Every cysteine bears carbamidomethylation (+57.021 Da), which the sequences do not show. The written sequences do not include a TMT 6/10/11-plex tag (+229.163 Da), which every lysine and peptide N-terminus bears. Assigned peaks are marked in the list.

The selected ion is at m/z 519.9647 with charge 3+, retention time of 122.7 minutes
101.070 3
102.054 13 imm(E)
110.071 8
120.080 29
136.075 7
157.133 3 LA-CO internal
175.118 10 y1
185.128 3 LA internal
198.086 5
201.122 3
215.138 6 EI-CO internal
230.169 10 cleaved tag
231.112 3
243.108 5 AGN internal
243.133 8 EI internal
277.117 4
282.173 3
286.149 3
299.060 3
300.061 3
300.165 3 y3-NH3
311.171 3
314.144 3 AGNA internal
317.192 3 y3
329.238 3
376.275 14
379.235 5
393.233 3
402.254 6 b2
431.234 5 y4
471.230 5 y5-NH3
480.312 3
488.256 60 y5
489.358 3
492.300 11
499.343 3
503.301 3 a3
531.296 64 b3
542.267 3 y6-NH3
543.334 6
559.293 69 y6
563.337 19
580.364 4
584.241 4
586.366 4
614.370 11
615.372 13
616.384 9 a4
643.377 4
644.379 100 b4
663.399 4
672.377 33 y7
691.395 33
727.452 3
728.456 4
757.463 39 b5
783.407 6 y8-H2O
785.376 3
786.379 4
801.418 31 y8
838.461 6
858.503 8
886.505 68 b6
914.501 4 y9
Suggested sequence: TAEILELAGNAAR (0.99)
Molecular formula: C64[13C]4H117N18[15N]O22 | Mass error: -0.2 ppm | Matched intensity: 69% | Bonds covered: 10 of 12 | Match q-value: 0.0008 | Neutral mass: 1556.872 Da | Residues the ladder does not order: T1-A2

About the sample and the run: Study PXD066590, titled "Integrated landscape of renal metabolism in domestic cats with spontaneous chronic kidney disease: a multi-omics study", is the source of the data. Sample source (organism): Felis catus. Sample conditions: material: kidney cortex. The peptides result from digestion with trypsin. Analysis was carried out on Orbitrap Fusion Lumos.